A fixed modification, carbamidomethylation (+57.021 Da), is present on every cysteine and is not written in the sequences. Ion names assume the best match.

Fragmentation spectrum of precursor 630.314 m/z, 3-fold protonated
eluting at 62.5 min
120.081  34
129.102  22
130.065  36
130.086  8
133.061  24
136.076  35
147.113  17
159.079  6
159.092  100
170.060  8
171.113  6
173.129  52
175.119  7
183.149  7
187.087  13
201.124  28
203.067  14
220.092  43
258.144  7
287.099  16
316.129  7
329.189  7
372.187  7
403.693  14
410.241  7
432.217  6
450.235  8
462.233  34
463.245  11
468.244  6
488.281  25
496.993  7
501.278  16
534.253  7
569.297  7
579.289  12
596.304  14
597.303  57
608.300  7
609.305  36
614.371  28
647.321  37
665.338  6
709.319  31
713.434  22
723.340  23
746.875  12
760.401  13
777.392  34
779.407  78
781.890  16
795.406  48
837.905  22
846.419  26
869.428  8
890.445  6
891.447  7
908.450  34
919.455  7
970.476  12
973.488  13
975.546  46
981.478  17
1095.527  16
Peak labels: {"imm. F": 120.081, "y1-H2O": 129.102, "y1-NH3": 130.086, "imm. Y": 136.076, "y1": 147.113, "imm. W": 159.092, "internal GL": 171.113, "y2-H2O": 258.144, "internal WE": 316.129, "b4": 450.235, "y3": 462.233, "b5-H2O": 579.289, "b5": 597.303, "y4": 609.305, "b7-H2O": 777.392, "y6": 779.407, "b7": 795.406, "y7-H2O": 890.445, "y7-H2O iso1": 891.447, "y7": 908.450, "b8": 981.478}
Best hit: KGTYFPTWEGLFWEK
Confidence: 99%
Modified residues: none
Chemical formula: C94H125N19O23
Theoretical neutral mass: 1887.9196 Da
Intensity explained: 45%
Bonds covered: 8 of 14
Order not shown by the fragments: K1-Y4, P6-T7, G10-L11, W13-E14

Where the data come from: Species of origin: Homo sapiens. Fragmentation type: HCD.